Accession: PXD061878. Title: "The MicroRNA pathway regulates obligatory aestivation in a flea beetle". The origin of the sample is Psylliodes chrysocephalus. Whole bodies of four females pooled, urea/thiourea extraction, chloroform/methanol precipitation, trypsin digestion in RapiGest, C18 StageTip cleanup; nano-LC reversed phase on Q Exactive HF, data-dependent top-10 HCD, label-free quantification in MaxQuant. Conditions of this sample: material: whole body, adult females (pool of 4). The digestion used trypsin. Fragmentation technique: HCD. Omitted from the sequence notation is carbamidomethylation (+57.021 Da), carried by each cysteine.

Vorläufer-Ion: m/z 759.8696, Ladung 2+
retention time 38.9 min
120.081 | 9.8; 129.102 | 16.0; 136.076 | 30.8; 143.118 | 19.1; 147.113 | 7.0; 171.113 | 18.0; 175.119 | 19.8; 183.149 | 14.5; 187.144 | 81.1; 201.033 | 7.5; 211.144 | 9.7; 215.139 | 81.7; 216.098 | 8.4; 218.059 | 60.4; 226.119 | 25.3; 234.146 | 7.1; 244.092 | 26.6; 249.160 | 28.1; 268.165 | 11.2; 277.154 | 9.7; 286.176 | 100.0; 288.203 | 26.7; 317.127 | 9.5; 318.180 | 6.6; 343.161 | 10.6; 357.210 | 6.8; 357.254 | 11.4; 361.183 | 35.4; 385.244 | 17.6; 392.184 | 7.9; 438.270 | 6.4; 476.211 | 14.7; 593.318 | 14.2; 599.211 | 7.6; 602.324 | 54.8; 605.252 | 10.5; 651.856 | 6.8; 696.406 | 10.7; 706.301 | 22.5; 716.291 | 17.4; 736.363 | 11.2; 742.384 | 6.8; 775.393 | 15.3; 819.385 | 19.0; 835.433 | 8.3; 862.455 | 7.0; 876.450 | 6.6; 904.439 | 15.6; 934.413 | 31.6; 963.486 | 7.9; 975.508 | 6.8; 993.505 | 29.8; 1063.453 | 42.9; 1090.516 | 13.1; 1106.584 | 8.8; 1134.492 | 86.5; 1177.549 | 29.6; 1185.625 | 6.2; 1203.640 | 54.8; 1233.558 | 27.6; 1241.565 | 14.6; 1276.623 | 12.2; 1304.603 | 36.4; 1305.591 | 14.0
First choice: TLAVAEDLTEN[Deamidated]GER
Confidence: high, 99%
Calculated mass: 1517.7209 Da
Intensity explained: 49%
Protein: Pyruvate carboxylase (PSYICH_LOCUS11609, A0A9P0CYZ9)
Position in protein: 1067-1080
Order not shown by the fragments: T1-L2, G12-E13
Identified fragments:
120.081 | 9.8 unassigned; 129.102 | 16.0 unassigned; 136.076 | 30.8 unassigned; 143.118 | 19.1 int. AV-28; 147.113 | 7.0 unassigned; 171.113 | 18.0 int. AV; 175.119 | 19.8 y1; 183.149 | 14.5 unassigned; 187.144 | 81.1 a2; 201.033 | 7.5 unassigned; 211.144 | 9.7 unassigned; 215.139 | 81.7 b2; 216.098 | 8.4 unassigned; 218.059 | 60.4 unassigned; 226.119 | 25.3 unassigned; 234.146 | 7.1 unassigned; 244.092 | 26.6 unassigned; 249.160 | 28.1 unassigned; 268.165 | 11.2 b3-18; 277.154 | 9.7 unassigned; 286.176 | 100.0 b3; 288.203 | 26.7 unassigned; 317.127 | 9.5 unassigned; 318.180 | 6.6 unassigned; 343.161 | 10.6 unassigned; 357.210 | 6.8 unassigned; 357.254 | 11.4 unassigned; 361.183 | 35.4 y3; 385.244 | 17.6 b4; 392.184 | 7.9 unassigned; 438.270 | 6.4 b5-18; 476.211 | 14.7 y4; 593.318 | 14.2 unassigned; 599.211 | 7.6 unassigned; 602.324 | 54.8 unassigned; 605.252 | 10.5 y5; 651.856 | 6.8 unassigned; 696.406 | 10.7 unassigned; 706.301 | 22.5 y6; 716.291 | 17.4 unassigned; 736.363 | 11.2 unassigned; 742.384 | 6.8 unassigned; 775.393 | 15.3 unassigned; 819.385 | 19.0 y7; 835.433 | 8.3 unassigned; 862.455 | 7.0 unassigned; 876.450 | 6.6 unassigned; 904.439 | 15.6 unassigned; 934.413 | 31.6 y8; 963.486 | 7.9 unassigned; 975.508 | 6.8 unassigned; 993.505 | 29.8 unassigned; 1063.453 | 42.9 y9; 1090.516 | 13.1 unassigned; 1106.584 | 8.8 unassigned; 1134.492 | 86.5 y10; 1177.549 | 29.6 unassigned; 1185.625 | 6.2 unassigned; 1203.640 | 54.8 unassigned; 1233.558 | 27.6 y11; 1241.565 | 14.6 unassigned; 1276.623 | 12.2 unassigned; 1304.603 | 36.4 y12; 1305.591 | 14.0 unassigned